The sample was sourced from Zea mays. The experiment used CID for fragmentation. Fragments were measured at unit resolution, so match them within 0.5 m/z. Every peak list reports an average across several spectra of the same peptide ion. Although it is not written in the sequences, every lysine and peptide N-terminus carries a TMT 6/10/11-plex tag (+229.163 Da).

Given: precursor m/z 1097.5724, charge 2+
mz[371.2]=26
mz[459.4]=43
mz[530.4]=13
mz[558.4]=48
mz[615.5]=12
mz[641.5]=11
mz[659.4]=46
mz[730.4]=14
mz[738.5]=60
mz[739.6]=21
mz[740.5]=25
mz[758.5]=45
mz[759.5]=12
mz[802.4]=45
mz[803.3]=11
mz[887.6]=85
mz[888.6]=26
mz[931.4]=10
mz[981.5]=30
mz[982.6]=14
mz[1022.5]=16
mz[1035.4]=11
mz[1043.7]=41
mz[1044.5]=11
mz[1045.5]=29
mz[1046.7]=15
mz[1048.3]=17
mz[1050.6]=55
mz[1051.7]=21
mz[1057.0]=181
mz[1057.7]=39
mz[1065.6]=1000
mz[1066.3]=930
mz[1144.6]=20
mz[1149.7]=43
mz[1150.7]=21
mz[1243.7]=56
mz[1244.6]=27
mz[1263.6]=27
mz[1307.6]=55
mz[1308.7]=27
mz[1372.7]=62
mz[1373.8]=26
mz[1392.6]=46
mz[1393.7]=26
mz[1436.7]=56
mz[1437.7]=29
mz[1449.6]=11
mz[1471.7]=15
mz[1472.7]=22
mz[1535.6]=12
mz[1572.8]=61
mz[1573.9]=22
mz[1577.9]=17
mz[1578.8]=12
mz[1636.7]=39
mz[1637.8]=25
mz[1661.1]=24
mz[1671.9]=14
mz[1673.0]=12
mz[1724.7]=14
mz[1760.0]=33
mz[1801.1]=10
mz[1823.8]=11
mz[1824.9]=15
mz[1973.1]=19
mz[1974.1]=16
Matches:
#1 TQVTVEYVNEGGAM[Oxidation]VPVR 99%
PTMs: oxidation on M14 | Chemical formula: C92[13C]4H157N24[15N]O31S | Theoretical neutral mass: 2193.1303 Da | Explained intensity: 25% | Bonds covered: 11 of 17 | Order taken from the database: T1-Q2, G11-A13, M14-V15, P16-R18
Peak annotations: y3 371.2, b2 459.4, b3 558.4, b4 659.4, b5-H2O 740.5, b5 758.5, b5 iso1 759.5, y8 802.4, y8 iso1 803.3, b6 887.6, b6 iso1 888.6, y10 1045.5, y10 iso1 1046.7, b7 1050.6, b7 iso1 1051.7, y11 1144.6, b8 1149.7, b8 iso1 1150.7, b9 1263.6, y12 1307.6, y12 iso1 1308.7, b10 1392.6, b10 iso1 1393.7, y13 1436.7, y13 iso1 1437.7, b13 1577.9, b13 iso1 1578.8, y15 1636.7, y15 iso1 1637.8